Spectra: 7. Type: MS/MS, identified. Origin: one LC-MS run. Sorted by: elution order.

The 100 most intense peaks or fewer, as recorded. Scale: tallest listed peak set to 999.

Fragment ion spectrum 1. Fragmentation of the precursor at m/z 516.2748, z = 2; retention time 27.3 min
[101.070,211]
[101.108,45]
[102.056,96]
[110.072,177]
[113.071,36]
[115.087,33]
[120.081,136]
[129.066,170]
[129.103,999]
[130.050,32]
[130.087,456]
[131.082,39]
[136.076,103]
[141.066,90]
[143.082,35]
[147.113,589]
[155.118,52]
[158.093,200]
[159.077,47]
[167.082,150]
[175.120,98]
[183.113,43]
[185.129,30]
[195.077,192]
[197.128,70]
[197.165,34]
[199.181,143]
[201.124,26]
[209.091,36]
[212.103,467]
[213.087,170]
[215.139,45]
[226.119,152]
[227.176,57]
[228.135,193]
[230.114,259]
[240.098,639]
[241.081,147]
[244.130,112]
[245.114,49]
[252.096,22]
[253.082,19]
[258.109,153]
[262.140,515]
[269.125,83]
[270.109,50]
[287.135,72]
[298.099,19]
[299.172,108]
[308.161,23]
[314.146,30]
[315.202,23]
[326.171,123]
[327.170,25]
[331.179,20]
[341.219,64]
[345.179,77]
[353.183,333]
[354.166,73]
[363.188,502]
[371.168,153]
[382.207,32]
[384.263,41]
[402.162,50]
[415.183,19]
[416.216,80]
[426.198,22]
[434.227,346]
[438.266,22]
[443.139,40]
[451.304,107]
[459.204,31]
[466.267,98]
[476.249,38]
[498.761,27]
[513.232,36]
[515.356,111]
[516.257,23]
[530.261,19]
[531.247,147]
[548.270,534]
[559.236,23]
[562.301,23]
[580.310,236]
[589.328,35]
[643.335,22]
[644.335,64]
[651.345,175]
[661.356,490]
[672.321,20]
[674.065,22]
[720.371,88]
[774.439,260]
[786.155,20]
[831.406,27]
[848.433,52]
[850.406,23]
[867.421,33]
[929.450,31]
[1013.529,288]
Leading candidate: QEILNATDK
Certainty: 99%
Fragment ions: y1 at 147.113; y2 at 262.140; y3 at 363.188; y4 at 434.227; y5 at 548.270; y6 at 661.356; y6^2 at 331.179; y7 at 774.439; b2 at 258.109; y1-18 at 129.103; y1-17 at 130.087; y2-18 at 244.130; y2-17 at 245.114; y3-18 at 345.179; y4-18 at 416.216; y5-18 at 530.261; y5-17 at 531.247; y6-18 at 643.335; y6-17 at 644.335; b2-18 at 240.098; b2-17 at 241.081; b3-18 at 353.183; b3-17 at 354.166; b4-18 at 466.267; b5-18 at 580.310; b6-18 at 651.345; b8-18 at 867.421; a1 at 101.070; a2 at 230.114; internal IL-28 at 199.181; internal IL at 227.176; internal LN at 228.135; internal NAT-18 at 269.125; internal NAT at 287.135; internal LNA at 299.172; internal ILN at 341.219; internal NATD at 402.162; Imm-K at 101.108; Imm-E at 102.056

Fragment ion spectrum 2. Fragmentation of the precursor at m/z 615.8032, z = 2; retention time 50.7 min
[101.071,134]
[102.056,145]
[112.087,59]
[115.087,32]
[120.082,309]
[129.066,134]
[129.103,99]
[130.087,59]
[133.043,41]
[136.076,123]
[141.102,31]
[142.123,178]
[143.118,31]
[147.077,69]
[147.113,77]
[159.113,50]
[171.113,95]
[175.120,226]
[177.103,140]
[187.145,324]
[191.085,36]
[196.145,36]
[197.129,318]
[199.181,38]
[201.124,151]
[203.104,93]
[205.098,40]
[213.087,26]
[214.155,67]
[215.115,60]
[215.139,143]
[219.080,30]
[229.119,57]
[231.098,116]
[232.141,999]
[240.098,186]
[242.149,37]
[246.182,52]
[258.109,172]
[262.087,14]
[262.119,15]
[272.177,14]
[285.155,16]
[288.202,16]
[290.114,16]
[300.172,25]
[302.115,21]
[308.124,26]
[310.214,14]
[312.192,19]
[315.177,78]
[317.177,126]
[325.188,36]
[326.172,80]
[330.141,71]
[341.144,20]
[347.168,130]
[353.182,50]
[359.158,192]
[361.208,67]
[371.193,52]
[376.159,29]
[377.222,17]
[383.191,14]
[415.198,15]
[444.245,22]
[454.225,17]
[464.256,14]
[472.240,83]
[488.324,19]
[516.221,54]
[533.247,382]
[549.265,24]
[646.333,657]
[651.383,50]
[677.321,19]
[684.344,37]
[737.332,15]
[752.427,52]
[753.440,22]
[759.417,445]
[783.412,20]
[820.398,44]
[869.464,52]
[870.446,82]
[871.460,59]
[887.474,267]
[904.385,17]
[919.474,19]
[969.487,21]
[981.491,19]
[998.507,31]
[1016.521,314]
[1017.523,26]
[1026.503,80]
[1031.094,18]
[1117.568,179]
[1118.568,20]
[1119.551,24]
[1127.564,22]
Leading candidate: GFGGC[Carbamidomethyl]TYSILR
Certainty: 90%
Fragment ions: y1 at 175.120; y2 at 288.202; y4 at 488.324; y5 at 651.383; y6 at 752.427; y8 at 969.487; y9 at 1026.503; b2 at 205.098; b3 at 262.119; a2 at 177.103; Imm-R-17 at 112.087; Imm-F at 120.082; Imm-C(cam) at 133.043; Imm-Y at 136.076
Apparently also in the isolation window: ITEQIIWDGR/2 at m/z 615.83, with b2 at 215.139; y2 at 232.141; y3 at 347.168; b4 at 472.240; y4 at 533.247; y5 at 646.333; y6 at 759.417; y7 at 887.474; y8 at 1016.521; y9 at 1117.568

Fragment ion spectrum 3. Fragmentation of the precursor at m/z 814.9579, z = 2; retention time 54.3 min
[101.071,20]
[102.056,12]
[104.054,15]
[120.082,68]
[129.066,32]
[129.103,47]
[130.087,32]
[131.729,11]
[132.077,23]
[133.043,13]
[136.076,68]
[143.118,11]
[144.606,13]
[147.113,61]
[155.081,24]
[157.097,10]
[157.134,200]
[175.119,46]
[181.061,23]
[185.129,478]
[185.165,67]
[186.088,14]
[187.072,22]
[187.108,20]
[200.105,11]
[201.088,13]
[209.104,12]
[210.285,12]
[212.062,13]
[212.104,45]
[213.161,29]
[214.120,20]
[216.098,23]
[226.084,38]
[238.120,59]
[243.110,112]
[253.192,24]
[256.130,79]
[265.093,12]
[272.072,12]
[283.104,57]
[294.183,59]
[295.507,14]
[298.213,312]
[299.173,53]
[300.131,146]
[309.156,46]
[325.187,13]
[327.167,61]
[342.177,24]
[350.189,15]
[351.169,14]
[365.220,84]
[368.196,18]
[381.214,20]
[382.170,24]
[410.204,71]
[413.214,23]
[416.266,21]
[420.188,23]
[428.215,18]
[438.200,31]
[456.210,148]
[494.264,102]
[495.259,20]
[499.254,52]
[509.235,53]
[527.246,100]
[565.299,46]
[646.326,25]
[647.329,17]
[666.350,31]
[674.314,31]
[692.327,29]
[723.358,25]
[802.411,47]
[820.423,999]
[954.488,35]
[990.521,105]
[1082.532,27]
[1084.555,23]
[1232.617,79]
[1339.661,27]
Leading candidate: AIIVNQGIPGTAEAFK
Certainty: 99%
Fragment ions: y1 at 147.113; y2 at 294.183; y3 at 365.220; y4 at 494.264; y5 at 565.299; y6 at 666.350; y8 at 820.423; y10 at 990.521; y12 at 1232.617; b2 at 185.129; b3 at 298.213; y1-18 at 129.103; y1-17 at 130.087; y8-18 at 802.411; a2 at 157.134; internal PG at 155.081; internal IV-28 at 185.165; internal QG at 186.088; internal AE at 201.088; internal IV at 213.161; internal VN at 214.120; internal PGT-18 at 238.120; internal NQ at 243.110; internal PGT at 256.130; internal QGI at 299.173; internal NQG at 300.131; internal GIPG at 325.187; internal PGTA at 327.167; internal VNQ at 342.177; internal NQGI at 413.214; internal PGTAE at 456.210; internal PGTAEA at 527.246; Imm-Q at 101.071; Imm-E at 102.056; Imm-F at 120.082

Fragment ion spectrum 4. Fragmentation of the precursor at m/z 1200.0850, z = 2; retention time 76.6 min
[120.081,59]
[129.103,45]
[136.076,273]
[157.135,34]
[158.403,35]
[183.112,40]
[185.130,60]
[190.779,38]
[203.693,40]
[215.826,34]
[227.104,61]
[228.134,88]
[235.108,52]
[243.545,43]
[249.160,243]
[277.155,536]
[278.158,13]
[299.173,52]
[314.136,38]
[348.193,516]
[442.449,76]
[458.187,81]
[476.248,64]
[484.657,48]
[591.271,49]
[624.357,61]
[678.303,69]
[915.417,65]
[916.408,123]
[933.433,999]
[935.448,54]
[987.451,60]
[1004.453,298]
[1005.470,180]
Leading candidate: LYAINPESGFFGVAPGTSDQSNK
Certainty: 90%
Fragment ions: y4 at 476.248; y5 at 591.271; y6 at 678.303; y9 at 933.433; y10 at 1004.453; b2 at 277.155; b3 at 348.193; y1-18 at 129.103; y9-18 at 915.417; y9-17 at 916.408; y10-17 at 987.451; a2 at 249.160; internal AI-28 at 157.135; internal AI at 185.130; internal PE at 227.104; internal IN at 228.134; internal YA at 235.108; internal AIN at 299.173; internal PES at 314.136; internal PGTSD at 458.187; Imm-F at 120.081; Imm-Y at 136.076; b2 iso1 at 278.158

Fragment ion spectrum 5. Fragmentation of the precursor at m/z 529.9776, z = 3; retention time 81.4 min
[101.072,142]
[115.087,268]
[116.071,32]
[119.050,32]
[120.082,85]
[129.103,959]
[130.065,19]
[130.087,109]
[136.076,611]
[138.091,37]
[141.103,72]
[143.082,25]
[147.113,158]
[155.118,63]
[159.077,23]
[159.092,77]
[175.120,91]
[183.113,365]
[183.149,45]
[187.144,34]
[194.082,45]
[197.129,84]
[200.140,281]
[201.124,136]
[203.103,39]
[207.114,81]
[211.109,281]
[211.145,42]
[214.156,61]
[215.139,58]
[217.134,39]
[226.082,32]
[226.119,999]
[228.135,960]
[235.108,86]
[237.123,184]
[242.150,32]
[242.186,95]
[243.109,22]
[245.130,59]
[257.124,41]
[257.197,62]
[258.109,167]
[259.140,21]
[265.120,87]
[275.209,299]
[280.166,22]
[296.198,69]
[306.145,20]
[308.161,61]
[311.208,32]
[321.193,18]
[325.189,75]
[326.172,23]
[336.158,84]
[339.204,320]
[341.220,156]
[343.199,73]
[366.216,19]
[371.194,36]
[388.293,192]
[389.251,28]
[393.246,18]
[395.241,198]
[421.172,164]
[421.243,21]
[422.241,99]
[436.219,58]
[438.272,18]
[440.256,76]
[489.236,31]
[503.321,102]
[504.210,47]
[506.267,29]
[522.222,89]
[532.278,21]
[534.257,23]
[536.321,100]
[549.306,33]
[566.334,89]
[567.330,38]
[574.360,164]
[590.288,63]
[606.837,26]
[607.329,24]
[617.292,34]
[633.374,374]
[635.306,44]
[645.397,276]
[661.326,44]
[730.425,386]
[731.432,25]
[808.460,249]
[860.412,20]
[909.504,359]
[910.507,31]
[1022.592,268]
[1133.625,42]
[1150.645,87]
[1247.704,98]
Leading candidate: LNLPQITYAADIKK
Certainty: 99%
Fragment ions: y1 at 147.113; y2 at 275.209; y3 at 388.293; y4 at 503.321; y5 at 574.360; y6 at 645.397; y7 at 808.460; y8 at 909.504; y9 at 1022.592; y10 at 1150.645; y11 at 1247.704; b2 at 228.135; b3 at 341.220; b4 at 438.272; b5 at 566.334; y1-18 at 129.103; y1-17 at 130.087; y2-18 at 257.197; y10-17 at 1133.625; b2-17 at 211.109; b4-17 at 421.243; b5-17 at 549.306; a2 at 200.140; internal AAD at 258.109; internal YAA at 306.145; internal NLP at 325.189; internal TYA at 336.158; internal LPQ at 339.204; internal QIT at 343.199; internal AADI at 371.194; internal YAAD at 421.172; internal PQIT at 440.256; internal QITY at 506.267; Imm-Q at 101.072; Imm-Y at 136.076; y8 iso1 at 910.507

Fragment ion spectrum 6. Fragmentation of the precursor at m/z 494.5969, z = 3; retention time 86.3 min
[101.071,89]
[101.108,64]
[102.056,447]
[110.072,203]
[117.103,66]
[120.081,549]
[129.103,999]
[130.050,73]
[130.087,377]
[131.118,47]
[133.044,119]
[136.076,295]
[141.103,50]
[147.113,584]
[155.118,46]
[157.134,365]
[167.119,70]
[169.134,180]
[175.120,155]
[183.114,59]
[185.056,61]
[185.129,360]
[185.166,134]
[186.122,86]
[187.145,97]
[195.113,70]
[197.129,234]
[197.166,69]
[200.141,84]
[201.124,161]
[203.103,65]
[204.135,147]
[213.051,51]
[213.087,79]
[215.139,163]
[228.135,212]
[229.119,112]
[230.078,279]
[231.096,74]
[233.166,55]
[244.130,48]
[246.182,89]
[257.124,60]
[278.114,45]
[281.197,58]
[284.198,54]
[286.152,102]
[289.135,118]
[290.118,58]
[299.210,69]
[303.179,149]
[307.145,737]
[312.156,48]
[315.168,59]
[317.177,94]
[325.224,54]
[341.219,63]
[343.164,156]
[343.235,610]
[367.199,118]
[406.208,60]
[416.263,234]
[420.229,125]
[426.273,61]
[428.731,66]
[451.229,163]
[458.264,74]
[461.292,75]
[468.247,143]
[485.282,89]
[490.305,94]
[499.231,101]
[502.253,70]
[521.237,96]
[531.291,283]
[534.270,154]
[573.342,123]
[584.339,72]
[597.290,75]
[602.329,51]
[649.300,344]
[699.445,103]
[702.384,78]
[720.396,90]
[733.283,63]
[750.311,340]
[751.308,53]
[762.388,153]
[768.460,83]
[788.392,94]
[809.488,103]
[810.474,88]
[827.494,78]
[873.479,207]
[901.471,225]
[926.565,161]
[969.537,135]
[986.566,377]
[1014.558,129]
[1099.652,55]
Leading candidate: KTLFTELDNIC[Carbamidomethyl]K
Certainty: 99%
Fragment ions: y1 at 147.113; y2 at 307.145; y3 at 420.229; y4 at 534.270; y5 at 649.300; y6 at 762.388; b3 at 343.235; b4 at 490.305; b6 at 720.396; y1-18 at 129.103; y1-17 at 130.087; y2-18 at 289.135; y2-17 at 290.118; b3-18 at 325.224; b5-18 at 573.342; b6-18 at 702.384; a1 at 101.108; internal LDN at 343.164; Imm-E at 102.056; Imm-F at 120.081; Imm-C(cam) at 133.044

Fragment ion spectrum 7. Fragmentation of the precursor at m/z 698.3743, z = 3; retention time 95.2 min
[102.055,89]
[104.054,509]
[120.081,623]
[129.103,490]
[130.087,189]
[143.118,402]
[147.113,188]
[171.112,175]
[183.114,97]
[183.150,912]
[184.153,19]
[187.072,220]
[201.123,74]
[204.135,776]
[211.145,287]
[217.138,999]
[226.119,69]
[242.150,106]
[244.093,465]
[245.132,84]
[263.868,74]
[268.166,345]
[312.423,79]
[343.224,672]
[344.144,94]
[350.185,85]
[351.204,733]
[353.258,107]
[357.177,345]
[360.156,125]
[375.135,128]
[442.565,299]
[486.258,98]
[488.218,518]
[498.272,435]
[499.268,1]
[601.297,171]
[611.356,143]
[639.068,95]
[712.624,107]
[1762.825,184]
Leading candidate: MIDAGIPIGLGTDDLLFFGK
Certainty: 90%
Fragment ions: y1 at 147.113; y2 at 204.135; y3 at 351.204; y4 at 498.272; y5 at 611.356; b2 at 245.132; b3 at 360.156; b5 at 488.218; b6 at 601.297; y1-18 at 129.103; y1-17 at 130.087; a2 at 217.138; internal GI-28 at 143.118; internal GI at 171.112; internal IP-28 at 183.150; internal DA at 187.072; internal IP at 211.145; internal AGI at 242.150; internal DAG at 244.093; internal GIP at 268.166; internal DDL at 344.144; internal IDAG at 357.177; Imm-M at 104.054; Imm-F at 120.081; internal IP-28 iso1 at 184.153

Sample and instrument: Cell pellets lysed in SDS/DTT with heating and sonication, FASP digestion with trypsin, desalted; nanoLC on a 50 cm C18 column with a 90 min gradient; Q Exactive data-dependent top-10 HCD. Experimental condition: organism: Treponema sp. T19; material: cell pellet. For digestion, trypsin was used. Source instrument: Q Exactive.